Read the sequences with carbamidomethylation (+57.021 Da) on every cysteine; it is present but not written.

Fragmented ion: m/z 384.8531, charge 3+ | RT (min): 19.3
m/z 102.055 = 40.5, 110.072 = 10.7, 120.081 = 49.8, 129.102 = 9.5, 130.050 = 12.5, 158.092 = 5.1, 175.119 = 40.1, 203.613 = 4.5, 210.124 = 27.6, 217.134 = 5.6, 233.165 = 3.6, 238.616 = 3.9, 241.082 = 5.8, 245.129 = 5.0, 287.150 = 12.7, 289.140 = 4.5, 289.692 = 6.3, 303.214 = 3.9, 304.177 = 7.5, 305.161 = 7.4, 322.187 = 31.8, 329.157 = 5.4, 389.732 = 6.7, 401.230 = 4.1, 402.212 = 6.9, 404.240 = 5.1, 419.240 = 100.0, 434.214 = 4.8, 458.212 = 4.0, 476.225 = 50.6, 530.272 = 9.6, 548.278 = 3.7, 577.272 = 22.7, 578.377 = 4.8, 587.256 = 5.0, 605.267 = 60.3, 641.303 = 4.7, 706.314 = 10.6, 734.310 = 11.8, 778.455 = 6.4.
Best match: FRGDEEPFR
Conf.: confident, 99%
Modifications: none | Molecular formula: C51H73N15O16 | Error: +1.3 ppm | Share of listed intensity explained: 85% | Bond coverage: 6 of 8 | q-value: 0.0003 | From protein: Myomesin-2 (MYOM2, P54296) | Residues: 249-257 | Precursor neutral mass: 1151.537 Da | Residues the ladder does not order: F1-R2, G3-D4
Interpreted peaks: y3 = 419.240 | b5 = 605.267 | b4 = 476.225 | Imm-F = 120.081 | Imm-E = 102.055 | y1 = 175.119 | y2 = 322.187 | y3++ = 210.124 | a5 = 577.272 | b2-NH3 = 287.150 | b6 = 734.310 | a6 = 706.314 | y4-H2O = 530.272 | b2 = 304.177 | y2-NH3 = 305.161 | y3-NH3 = 402.212 | internal PF-CO = 217.134 | internal RGD = 329.157 | y1-NH3 = 158.092 | b5-H2O = 587.256 | internal PF = 245.129 | y3-H2O = 401.230 | b4-H2O = 458.212 | b4++ = 238.616 | y4 = 548.278

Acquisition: The origin of the sample is Homo sapiens. Sample details: material: right atrium biopsy; clinical group: mitral valve regurgitation; fraction: 6. Enzyme: trypsin. Instrument and fragmentation method: Q Exactive, HCD.